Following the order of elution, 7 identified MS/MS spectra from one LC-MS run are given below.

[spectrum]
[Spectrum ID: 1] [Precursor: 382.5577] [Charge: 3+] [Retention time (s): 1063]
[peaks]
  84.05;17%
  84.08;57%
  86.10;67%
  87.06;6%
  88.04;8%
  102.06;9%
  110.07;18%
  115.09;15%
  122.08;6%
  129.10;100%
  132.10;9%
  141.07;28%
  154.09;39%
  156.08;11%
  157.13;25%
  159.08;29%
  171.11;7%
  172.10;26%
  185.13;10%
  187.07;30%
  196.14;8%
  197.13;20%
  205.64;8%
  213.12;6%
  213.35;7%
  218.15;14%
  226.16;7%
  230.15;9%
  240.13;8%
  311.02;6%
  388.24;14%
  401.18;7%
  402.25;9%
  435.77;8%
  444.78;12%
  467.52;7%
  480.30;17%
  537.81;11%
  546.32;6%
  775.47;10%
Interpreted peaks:
218.15	y2
546.32	y5
775.47	y7
388.24	y7++
444.78	y8++
480.30	y9++
537.81	y10++
187.07	b2
435.77	y8-H2O++
159.08	a2
84.05	imm E-H2O
84.08	imm K-NH3
86.10	imm L/I
88.04	imm D
102.06	imm E
Interpretation: ADAITKEAKKA (99%)
Intensity explained: 43% | Residues whose order the peaks leave open: T5-K6, E7-K9, K10-A11

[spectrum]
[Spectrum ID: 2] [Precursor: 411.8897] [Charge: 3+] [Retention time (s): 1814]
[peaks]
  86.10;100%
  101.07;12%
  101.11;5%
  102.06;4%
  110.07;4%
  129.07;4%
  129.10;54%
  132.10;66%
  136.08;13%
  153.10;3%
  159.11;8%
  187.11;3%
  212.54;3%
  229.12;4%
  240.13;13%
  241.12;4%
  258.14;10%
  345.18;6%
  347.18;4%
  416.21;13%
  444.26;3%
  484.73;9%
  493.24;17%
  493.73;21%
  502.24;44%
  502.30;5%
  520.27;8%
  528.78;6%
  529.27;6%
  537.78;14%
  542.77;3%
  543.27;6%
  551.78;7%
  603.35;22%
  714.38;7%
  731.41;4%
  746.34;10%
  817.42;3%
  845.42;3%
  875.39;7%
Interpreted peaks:
132.10	y1
502.30	y4
603.35	y5
731.41	y6
258.14	b2
345.18	b3
416.21	b4
502.24	b9++
551.78	b10++
714.38	y6-NH3
240.13	b2-H2O
241.12	b2-NH3
493.24	b9-H2O++
493.73	b9-NH3++
542.77	b10-H2O++
543.27	b10-NH3++
101.11	a1
86.10	imm L/I
101.07	imm Q
102.06	imm E
Interpretation: KESASQTRDVL (99%)
Intensity explained: 68% | Residues whose order the peaks leave open: K1-E2, R8-D9

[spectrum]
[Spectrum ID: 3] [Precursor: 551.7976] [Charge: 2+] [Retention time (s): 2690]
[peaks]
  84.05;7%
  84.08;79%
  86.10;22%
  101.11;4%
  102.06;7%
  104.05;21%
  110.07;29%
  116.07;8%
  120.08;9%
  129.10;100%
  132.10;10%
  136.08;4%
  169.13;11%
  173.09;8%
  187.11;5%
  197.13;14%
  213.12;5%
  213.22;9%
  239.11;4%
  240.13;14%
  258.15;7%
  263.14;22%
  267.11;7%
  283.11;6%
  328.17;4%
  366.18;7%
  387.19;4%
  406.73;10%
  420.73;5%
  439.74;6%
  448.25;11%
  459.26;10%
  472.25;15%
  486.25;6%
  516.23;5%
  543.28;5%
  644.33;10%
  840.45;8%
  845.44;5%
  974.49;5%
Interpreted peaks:
132.10	y1
263.14	y2
459.26	y4
845.44	y7
974.49	y8
258.15	b2
387.19	b3
516.23	b4
644.33	b5
840.45	b7
420.73	b7++
486.25	b8++
240.13	b2-H2O
101.11	a1
543.28	prec-NH3++
328.17	PVM internal
84.05	imm E-H2O
84.08	imm K-NH3
86.10	imm L/I
102.06	imm E
104.05	imm M
Interpretation: KEEEKPVML (99%)
Intensity explained: 49% | Residues whose order the peaks leave open: P6-V7

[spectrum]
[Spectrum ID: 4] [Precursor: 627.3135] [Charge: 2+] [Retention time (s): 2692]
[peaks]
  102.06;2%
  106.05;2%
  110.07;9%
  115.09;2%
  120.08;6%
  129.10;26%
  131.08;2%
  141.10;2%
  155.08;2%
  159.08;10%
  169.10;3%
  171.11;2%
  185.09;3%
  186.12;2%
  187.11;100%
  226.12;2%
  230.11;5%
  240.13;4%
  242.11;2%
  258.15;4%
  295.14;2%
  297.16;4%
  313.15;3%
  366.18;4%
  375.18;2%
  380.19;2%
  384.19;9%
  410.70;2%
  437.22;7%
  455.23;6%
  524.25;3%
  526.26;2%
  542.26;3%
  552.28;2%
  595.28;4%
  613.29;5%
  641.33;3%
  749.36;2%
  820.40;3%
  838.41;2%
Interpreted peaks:
187.11	y2
258.15	y3
641.33	y8
159.08	b2
230.11	b3
384.19	b5
542.26	b7
613.29	b8
169.10	y2-H2O
240.13	y3-H2O
455.23	y6-H2O
526.26	y7-H2O
366.18	b5-H2O
524.25	b7-H2O
595.28	b8-H2O
131.08	a2
155.08	PG internal
226.12	APG internal
242.11	PGS internal
297.16	AAPG internal
313.15	APGS internal
Interpretation: SAAPGSAAPAAGSAPA (85%)
Intensity explained: 69% | Residues whose order the peaks leave open: S1-A2, P4-G5, S6-A7, P9-S13, P15-A16

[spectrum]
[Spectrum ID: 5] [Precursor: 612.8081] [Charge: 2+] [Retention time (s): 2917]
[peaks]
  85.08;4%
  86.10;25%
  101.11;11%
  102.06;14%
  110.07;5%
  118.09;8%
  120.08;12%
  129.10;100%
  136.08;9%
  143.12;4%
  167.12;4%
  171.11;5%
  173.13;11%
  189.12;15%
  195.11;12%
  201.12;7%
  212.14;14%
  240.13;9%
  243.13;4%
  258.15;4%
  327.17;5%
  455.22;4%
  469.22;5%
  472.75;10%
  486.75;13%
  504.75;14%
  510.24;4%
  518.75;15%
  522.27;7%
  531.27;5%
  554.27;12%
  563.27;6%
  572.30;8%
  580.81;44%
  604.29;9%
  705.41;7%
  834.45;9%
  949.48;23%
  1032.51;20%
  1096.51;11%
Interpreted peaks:
118.09	y1
189.12	y2
705.41	y6
834.45	y7
949.48	y8
1096.51	y9
469.22	b7++
518.75	b8++
554.27	b9++
171.11	y2-H2O
1032.51	y9-CH4SO
212.14	b2-CH4SO
327.17	b3-CH4SO
510.24	b8-NH3++
101.11	a1
580.81	prec-CH4SO++
604.29	prec-NH3++
102.06	imm E
120.08	imm F
Interpretation: KM[Oxidation]DENRFVAV (99%)
Intensity explained: 48% | Residues whose order the peaks leave open: N5-F7

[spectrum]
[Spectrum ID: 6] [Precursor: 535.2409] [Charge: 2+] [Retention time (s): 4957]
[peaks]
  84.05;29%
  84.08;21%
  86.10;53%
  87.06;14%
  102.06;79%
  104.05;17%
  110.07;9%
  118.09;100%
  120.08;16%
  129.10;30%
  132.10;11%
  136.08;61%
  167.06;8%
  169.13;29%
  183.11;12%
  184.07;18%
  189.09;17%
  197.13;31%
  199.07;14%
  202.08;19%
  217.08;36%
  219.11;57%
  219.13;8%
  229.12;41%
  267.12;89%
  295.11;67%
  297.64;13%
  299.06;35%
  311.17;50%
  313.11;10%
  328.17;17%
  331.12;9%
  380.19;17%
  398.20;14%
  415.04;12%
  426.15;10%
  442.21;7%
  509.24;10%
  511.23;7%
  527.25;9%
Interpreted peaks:
118.09	y1
295.11	b2
426.15	b3
229.12	y2-H2O
267.12	a2
311.17	PVN internal
313.11	NSE-H2O internal
328.17	MPV internal
331.12	NSE internal
398.20	PVNS internal
442.21	MPVN internal
527.25	PVNSE internal
84.05	imm E-H2O
87.06	imm N
102.06	imm E
104.05	imm M
136.08	imm Y
Interpretation: YMMPVNSEV (85%)
Intensity explained: 56% | Residues whose order the peaks leave open: Y1-M2, P4-E8

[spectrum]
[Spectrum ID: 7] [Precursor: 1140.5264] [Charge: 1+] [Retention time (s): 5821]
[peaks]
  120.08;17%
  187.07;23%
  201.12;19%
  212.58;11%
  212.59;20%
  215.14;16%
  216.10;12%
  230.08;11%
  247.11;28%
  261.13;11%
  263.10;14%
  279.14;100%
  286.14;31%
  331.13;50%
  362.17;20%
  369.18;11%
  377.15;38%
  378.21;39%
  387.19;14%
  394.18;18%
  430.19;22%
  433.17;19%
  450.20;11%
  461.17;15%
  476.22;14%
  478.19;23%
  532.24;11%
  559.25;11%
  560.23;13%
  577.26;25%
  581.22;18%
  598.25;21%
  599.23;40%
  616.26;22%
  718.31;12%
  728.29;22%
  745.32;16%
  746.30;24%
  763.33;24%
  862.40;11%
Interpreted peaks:
279.14	y2
378.21	y3
187.07	b2
286.14	b3
387.19	b4
616.26	b6
763.33	b7
862.40	b8
215.14	y2-CH4SO
261.13	y2-H2O
598.25	b6-H2O
599.23	b6-NH3
745.32	b7-H2O
746.30	b7-NH3
201.12	VT internal
216.10	TN internal
230.08	ND internal
247.11	VM[Oxidation] internal
263.10	DF internal
331.13	TND internal
362.17	DFV internal
377.15	NDF internal
394.18	FVM[Oxidation] internal
430.19	VTND internal
476.22	NDFV internal
478.19	TNDF internal
120.08	imm F
Interpretation: GEVTNDFVM[Oxidation]L (99%)
Intensity explained: 77% | Residues whose order the peaks leave open: G1-E2, N5-D6, M9-L10

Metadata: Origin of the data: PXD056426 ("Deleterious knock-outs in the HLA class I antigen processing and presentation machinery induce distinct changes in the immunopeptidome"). Organism: Homo sapiens. HLA-I complexes immunoprecipitated with cross-linked W6/32 antibody from 10^8 cells, C18 desalting, iRT spike-in; Easy-nLC 1200 with 450 mm C18 column, 120 min gradient, Q Exactive HF-X, DDA Top20 and DIA. Conditions of this sample: strain: HAP1; material: cultured cells; extract: HLA class I immunopeptides (W6/32 immunoprecipitation). These peptides were analyzed without prior protease digestion. Spectra were acquired by HCD fragmentation.